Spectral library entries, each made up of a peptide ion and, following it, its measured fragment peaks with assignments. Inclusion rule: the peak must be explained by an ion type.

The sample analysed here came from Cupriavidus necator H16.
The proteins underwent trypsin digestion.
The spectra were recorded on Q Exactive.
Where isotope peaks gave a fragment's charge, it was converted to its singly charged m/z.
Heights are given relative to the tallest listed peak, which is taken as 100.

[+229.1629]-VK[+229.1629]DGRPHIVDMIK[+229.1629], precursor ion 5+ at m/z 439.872
    m/z 104.0538 abundance 4.8 assignment imm(M)
    m/z 110.0722 abundance 2.3 assignment imm(H)
    m/z 230.1714 abundance 9.4 assignment cleaved tag
    m/z 376.2775 abundance 41.5 assignment y1
    m/z 489.3617 abundance 7.5 assignment y2
    m/z 801.5271 abundance 9.2 assignment b3
    m/z 997.6217 abundance 1.4 assignment b5-NH3
    m/z 1014.6503 abundance 1.3 assignment b5
    m/z 1094.6759 abundance 1.9 assignment b6-NH3
    m/z 1220.7703 abundance 4.2 assignment a7
    m/z 1231.7365 abundance 4.8 assignment b7-NH3
    m/z 1248.7635 abundance 13.4 assignment b7
    m/z 1333.8528 abundance 9.3 assignment a8
    m/z 1361.8488 abundance 6.3 assignment b8
    m/z 1432.9229 abundance 2.5 assignment a9
    m/z 1460.9166 abundance 4.6 assignment b9
    m/z 1558.9208 abundance 5.1 assignment b10-NH3
    m/z 1575.9434 abundance 100.0 assignment b10
    m/z 1678.9875 abundance 1.5 assignment a11
    m/z 1706.9830 abundance 3.9 assignment b11
How sure: very strong, 99%

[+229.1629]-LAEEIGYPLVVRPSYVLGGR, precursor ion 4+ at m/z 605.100
    m/z 102.0559 abundance 12.6 assignment imm(E)
    m/z 112.0878 abundance 7.7 assignment imm(R-NH3)
    m/z 136.0766 abundance 87.7 assignment imm(Y)
    m/z 158.0933 abundance 11.3 assignment y1-NH3
    m/z 175.1200 abundance 30.8 assignment y1
    m/z 183.1503 abundance 20.9 assignment PL-CO internal
    m/z 211.1455 abundance 15.8 assignment PL internal
    m/z 230.1716 abundance 48.4 assignment cleaved tag
    m/z 310.2137 abundance 7.4 assignment PLV internal
    m/z 343.2560 abundance 11.0 assignment b1
    m/z 414.2932 abundance 12.8 assignment b2
    m/z 543.3359 abundance 17.4 assignment b3
    m/z 644.3833 abundance 10.4 assignment a4
    m/z 672.3784 abundance 50.0 assignment b4
    m/z 785.4620 abundance 8.4 assignment b5
    m/z 842.4841 abundance 44.4 assignment b6
    m/z 848.4655 abundance 18.6 assignment y8
    m/z 1202.7053 abundance 35.8 assignment y11
    m/z 1315.7896 abundance 34.0 assignment y12
    m/z 1412.8419 abundance 100.0 assignment y13
    m/z 1632.9281 abundance 24.5 assignment y15
How sure: very strong, 99%